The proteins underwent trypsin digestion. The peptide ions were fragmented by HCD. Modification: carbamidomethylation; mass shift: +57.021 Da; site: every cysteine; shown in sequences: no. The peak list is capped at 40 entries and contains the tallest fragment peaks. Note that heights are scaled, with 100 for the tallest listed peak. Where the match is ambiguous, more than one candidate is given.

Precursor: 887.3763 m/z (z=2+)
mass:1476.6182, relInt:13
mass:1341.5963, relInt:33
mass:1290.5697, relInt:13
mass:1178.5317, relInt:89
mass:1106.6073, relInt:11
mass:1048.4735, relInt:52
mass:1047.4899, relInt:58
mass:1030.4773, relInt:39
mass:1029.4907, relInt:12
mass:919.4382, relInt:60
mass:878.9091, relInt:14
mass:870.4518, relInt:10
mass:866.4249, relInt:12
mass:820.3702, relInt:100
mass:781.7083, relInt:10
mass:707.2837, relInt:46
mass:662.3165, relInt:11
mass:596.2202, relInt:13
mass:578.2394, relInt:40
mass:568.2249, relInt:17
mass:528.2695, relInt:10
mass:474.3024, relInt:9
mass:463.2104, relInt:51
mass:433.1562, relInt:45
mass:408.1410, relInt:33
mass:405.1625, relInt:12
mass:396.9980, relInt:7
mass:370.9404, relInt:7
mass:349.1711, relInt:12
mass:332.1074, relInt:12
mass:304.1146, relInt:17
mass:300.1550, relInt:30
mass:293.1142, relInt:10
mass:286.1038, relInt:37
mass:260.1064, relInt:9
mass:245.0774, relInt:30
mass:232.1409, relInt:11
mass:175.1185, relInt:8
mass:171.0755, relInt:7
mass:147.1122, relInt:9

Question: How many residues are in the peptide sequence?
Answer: 15 residues.

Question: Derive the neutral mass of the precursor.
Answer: Applying (m/z − 1.00728) × 2 yields 1772.738 Da.

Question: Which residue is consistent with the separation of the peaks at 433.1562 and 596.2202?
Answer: The residue matching the gap of 163.0640 is tyrosine (Y), residue mass 163.0633.

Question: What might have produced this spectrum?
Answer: TSDEYMQVLEDNSDK
How sure: confident
Other contenders: none found

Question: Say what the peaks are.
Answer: 147.1122 y1; 171.0755 b2-H2O; 245.0774 int DE; 260.1064 int MQ; 286.1038 b3-H2O; 293.1142 int EY; 304.1146 b3; 332.1074 int SDE; 349.1711 y3; 405.1625 a4; 408.1410 int DEY; 433.1562 b4; 463.2104 y4; 568.2249 a5; 578.2394 y5; 596.2202 b5; 707.2837 y6; 820.3702 y7; 919.4382 y8; 1029.4907 y9-H2O; 1030.4773 y9-NH3; 1047.4899 y9; 1178.5317 y10; 1341.5963 y11

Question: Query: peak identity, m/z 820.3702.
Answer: mz=820.3702; ion=y7; description=the last 7 residues (LEDNSDK), charge 1+

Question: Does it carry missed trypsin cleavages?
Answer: None present.

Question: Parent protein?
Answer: Lipoprotein (B9G79_03730, A0A1Z3N5Q1, Bdellovibrio bacteriovorus), residues 31 to 45.

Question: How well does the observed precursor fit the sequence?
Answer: Theoretical m/z 887.3778; mass error -1.7 ppm.